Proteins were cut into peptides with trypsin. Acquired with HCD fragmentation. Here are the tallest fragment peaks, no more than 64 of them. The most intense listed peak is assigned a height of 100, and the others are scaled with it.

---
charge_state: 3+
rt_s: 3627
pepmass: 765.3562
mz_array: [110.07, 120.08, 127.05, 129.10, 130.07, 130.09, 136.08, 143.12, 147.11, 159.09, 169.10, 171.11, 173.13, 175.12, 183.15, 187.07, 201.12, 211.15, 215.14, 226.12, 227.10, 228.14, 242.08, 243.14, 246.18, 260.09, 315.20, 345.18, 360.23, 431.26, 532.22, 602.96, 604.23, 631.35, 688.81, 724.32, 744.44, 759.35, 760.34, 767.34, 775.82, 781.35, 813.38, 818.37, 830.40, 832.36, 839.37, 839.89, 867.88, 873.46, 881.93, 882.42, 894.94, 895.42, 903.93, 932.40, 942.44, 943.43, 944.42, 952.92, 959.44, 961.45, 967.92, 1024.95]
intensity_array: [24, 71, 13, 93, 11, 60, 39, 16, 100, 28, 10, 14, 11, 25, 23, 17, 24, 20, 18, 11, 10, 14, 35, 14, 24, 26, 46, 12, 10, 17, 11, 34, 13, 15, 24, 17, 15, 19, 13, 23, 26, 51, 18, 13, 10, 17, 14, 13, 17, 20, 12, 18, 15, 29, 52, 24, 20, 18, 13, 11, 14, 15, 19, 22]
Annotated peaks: y1 at 147.11, y2 at 246.18, y3 at 360.23, y4 at 431.26, y6 at 631.35, y8 at 873.46, y16^2 at 903.93, y17^2 at 961.45, b3 at 260.09, y1-H2O at 129.10, y1-NH3 at 130.09, y16-H2O^2 at 894.94, y16-NH3^2 at 895.42, y17-NH3^2 at 952.92, b2-H2O at 127.05, b3-H2O at 242.08, precursor-H2O^3 at 759.35
Top hit: GSDIDPQEAQQTLELAEANVK with a potassium ion in place of a proton (+37.956 Da) (unlocalised) [40%]